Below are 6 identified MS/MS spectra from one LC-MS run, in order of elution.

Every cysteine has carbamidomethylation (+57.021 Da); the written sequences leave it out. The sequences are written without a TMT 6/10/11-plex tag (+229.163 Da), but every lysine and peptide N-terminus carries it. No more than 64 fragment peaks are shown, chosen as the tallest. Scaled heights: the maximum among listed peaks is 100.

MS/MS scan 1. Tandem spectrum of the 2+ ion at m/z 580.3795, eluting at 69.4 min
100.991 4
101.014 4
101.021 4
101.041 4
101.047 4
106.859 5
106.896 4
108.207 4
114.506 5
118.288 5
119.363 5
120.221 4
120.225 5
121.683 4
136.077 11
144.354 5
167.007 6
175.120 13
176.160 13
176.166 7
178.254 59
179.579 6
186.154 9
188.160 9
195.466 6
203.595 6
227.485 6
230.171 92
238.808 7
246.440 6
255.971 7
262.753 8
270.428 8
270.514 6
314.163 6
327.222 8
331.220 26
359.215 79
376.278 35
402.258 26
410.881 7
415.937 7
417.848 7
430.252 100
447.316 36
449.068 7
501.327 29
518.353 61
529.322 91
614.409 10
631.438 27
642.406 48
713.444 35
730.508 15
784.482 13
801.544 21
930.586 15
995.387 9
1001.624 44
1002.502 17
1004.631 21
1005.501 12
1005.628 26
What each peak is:
376.278	y(1) +K
447.316	y(2) +A
518.353	y(3) +A
631.438	y(4) +I
730.508	y(5) +V
801.544	y(6) +A
359.215	b(1) +E
430.252	b(2) +A
529.322	b(3) +V
642.406	b(4) +I
713.444	b(5) +A
784.482	b(6) +A
614.409	y(4)-NH3
331.220	a(1)
402.258	a(2)
501.327	a(3)
230.171	tag ion
Call: EAVIAAK - high, 99%
Calculated mass: 1158.7378 Da; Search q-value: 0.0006; Species: Desulfitobacterium hafniense

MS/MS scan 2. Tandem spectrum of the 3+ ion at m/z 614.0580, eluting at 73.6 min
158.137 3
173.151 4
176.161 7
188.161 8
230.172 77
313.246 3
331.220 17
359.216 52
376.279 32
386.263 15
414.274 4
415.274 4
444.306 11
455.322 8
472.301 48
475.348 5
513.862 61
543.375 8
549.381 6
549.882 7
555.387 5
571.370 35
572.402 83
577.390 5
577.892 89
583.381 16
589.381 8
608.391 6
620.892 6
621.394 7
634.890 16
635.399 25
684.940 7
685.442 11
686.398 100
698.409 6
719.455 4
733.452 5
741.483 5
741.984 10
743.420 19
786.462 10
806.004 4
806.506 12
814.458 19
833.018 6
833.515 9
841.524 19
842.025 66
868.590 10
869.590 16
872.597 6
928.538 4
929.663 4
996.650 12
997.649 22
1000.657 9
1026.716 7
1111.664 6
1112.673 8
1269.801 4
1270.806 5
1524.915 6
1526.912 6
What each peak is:
376.279	y(1) +K
475.348	y(2) +V
572.402	y(3) +P
929.663	y(4) +K
1026.716	y(5) +P
513.862	y(5)²⁺
549.381	y(6)²⁺ +A
577.892	y(7)²⁺ +G
1269.801	y(8) +D
635.399	y(8)²⁺
684.940	y(9)²⁺ +V
741.483	y(10)²⁺ +L
359.216	b(1) +E
472.301	b(2) +L
571.370	b(3) +V
686.398	b(4) +D
743.420	b(5) +G
814.458	b(6) +A
634.890	b(8)²⁺ +PK
331.220	a(1)
444.306	a(2)
543.375	a(3)
786.462	a(6)
455.322	PK internal
583.381	GAPK internal
230.172	tag ion
549.882	y(6)²⁺+i
685.442	y(9)²⁺+i
1270.806	y(8)+i
Call: ELVDGAPKPVK - high, 99%
Calculated mass: 1839.1438 Da; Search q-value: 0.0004; Species: Desulfitobacterium hafniense

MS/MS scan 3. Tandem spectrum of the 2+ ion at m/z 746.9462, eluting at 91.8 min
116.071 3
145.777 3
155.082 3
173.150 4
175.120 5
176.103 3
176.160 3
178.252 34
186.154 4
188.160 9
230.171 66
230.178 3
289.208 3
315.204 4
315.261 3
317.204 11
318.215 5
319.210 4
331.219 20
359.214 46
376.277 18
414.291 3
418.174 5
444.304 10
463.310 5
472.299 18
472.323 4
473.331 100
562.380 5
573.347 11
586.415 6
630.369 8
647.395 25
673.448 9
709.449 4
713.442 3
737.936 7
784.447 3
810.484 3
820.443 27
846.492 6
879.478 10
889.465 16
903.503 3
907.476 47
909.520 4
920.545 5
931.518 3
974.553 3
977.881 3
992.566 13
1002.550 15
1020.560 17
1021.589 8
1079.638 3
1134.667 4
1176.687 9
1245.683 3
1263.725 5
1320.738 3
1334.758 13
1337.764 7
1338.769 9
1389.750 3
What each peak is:
376.277	y(1) +K
463.310	y(2) +S
562.380	y(3) +V
709.449	y(4) +F
909.520	y(6) +AE
1079.638	y(8) +GL
1176.687	y(9) +P
317.204	b(1) +S
784.447	b(6)
931.518	b(7) +F
289.208	a(1)
737.936	precursor-H2O²⁺
230.171	tag ion
Call: SPGLAEFVSK - fairly high, 90%
Calculated mass: 1491.8703 Da; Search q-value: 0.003; Species: Desulfitobacterium hafniense

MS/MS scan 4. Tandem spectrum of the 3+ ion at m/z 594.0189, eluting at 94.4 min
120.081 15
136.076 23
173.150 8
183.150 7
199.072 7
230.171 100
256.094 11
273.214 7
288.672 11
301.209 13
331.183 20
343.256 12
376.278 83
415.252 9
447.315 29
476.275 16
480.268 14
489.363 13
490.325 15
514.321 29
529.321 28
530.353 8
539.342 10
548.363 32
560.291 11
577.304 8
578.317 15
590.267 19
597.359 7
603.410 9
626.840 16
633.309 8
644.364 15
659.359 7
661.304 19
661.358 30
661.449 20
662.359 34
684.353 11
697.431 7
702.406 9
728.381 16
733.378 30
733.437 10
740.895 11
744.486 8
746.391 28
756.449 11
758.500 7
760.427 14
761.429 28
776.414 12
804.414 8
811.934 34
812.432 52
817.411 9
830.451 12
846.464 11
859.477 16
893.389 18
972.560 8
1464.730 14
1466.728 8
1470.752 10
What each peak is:
376.278	y(1) +K
447.315	y(2) +A
548.363	y(3) +T
661.449	y(4) +L
560.291	b(3) +SEN
659.359	b(4) +V
746.391	b(5) +S
859.477	b(6) +I
972.560	b(7) +I
530.353	y(3)-H2O
744.486	y(5)-CH4SO
728.381	b(5)-H2O
230.171	tag ion
Call: SENVSIIM(ox)LTAK - high, 99%
Calculated mass: 1779.0218 Da; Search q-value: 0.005; Species: Desulfitobacterium hafniense

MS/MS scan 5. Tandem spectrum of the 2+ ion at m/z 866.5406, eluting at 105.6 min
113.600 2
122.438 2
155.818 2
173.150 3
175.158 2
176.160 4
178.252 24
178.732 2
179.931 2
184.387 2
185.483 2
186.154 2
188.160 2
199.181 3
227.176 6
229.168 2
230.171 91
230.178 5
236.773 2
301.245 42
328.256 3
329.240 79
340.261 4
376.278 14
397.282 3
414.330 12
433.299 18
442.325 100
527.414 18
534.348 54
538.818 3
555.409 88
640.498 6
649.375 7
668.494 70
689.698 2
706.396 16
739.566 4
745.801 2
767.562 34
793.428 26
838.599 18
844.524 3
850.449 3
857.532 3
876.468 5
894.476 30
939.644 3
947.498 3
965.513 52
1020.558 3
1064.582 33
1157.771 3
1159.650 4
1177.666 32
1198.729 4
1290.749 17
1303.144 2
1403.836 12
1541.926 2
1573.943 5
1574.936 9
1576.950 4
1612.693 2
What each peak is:
376.278	y(1) +K
433.299	y(2) +G
534.348	y(3) +T
649.375	y(4) +D
706.396	y(5) +G
793.428	y(6) +S
894.476	y(7) +T
965.513	y(8) +A
1064.582	y(9) +V
1177.666	y(10) +L
1290.749	y(11) +I
1403.836	y(12) +L
329.240	b(1) +V
442.325	b(2) +L
555.409	b(3) +I
668.494	b(4) +L
767.562	b(5) +V
838.599	b(6) +A
939.644	b(7) +T
1198.729	b(10) +SGD
876.468	y(7)-H2O
947.498	y(8)-H2O
1159.650	y(10)-H2O
301.245	a(1)
414.330	a(2)
527.414	a(3)
640.498	a(4)
739.566	a(5)
857.532	precursor-H2O²⁺
199.181	LI-CO internal
227.176	LI internal
340.261	LIL internal
397.282	ILVA internal
230.171	tag ion
Call: VLILVATSGDTGK - high, 99%
Calculated mass: 1731.0548 Da; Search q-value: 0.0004; Species: Desulfitobacterium hafniense

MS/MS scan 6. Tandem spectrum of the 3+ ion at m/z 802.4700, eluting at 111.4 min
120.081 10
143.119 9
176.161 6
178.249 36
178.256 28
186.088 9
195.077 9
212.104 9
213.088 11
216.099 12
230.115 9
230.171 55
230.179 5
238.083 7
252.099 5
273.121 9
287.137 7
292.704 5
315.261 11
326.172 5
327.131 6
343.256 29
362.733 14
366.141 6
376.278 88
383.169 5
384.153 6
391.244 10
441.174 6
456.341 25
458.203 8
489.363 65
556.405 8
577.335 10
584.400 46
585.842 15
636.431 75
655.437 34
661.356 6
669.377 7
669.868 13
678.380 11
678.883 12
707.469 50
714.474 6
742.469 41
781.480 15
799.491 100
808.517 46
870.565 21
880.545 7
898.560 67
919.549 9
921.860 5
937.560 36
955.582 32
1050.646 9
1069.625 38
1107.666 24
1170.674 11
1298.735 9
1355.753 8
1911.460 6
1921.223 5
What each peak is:
376.278	y(1) +K
489.363	y(2) +L
636.431	y(3) +F
707.469	y(4) +A
808.517	y(5) +T
937.560	y(6) +E
1050.646	y(7) +L
1107.666	y(8) +G
343.256	b(1) +I
456.341	b(2) +L
584.400	b(3) +Q
655.437	b(4) +A
742.469	b(5) +S
799.491	b(6) +G
898.560	b(7) +V
955.582	b(8) +G
1069.625	b(9) +N
1170.674	b(10) +T
1298.735	b(11) +Q
1355.753	b(12) +G
919.549	y(6)-H2O
781.480	b(6)-H2O
880.545	b(7)-H2O
315.261	a(1)
556.405	a(3)
714.474	a(5)
870.565	a(7)
186.088	QG internal
212.104	TQ-H2O internal
216.099	NT internal
230.115	TQ internal
273.121	GNT internal
287.137	QAS internal
120.081	imm. F
230.171	tag ion
Call: ILQASGVGNTQGLETAFLK - high, 99%
Calculated mass: 2404.3732 Da; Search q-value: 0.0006; Species: Desulfitobacterium hafniense

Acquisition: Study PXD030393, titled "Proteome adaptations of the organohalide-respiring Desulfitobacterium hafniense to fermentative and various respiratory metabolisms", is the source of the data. Organism(s): Desulfitobacterium hafniense DCB-2. Recorded for this sample: strain: DCB-2; material: cells; extract: OFF-Gel peptide fraction; fraction: 06. Proteolytic enzyme: trypsin. Acquired on Orbitrap Fusion Lumos with HCD.